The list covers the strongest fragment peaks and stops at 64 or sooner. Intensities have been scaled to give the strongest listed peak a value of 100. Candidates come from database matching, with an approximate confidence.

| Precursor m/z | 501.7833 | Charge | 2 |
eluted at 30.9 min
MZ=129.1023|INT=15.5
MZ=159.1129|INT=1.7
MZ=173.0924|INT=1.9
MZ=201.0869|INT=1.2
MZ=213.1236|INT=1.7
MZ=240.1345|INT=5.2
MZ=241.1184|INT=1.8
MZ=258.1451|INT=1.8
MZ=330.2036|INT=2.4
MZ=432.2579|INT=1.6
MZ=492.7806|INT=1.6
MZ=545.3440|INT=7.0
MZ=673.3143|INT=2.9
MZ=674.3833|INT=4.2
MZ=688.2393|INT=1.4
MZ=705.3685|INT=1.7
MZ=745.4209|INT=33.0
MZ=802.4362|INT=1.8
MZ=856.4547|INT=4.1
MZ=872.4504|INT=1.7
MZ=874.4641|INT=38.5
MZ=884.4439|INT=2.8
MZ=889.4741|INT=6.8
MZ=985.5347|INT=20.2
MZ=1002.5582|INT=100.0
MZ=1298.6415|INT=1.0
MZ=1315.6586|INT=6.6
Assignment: KEAELRSGI, probability 55% / KEAELREK, probability 45%
Another sequence also explains some of the peaks.
Precursor neutral mass: 1001.552 Da
Annotation (top candidate): 240.1345 is b_2-H2O, 241.1184 is b_2-NH3, 258.1451 is b_2, 432.2579 is y_4, 492.7806 is prec-H2O(2+), 545.3440 is y_5, 674.3833 is y_6, 745.4209 is y_7, 856.4547 is y_8-H2O, 874.4641 is y_8, 1002.5582 is prec

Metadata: Species of origin: Homo sapiens. Sample details: material: primary tumor tissue (large intestine); clinical group: mucinous adenocarcinoma; extract: HLA class I peptides (W6/32 immunoprecipitation). Digestion protocol: none (no protease). These spectra were measured on Orbitrap Ascend.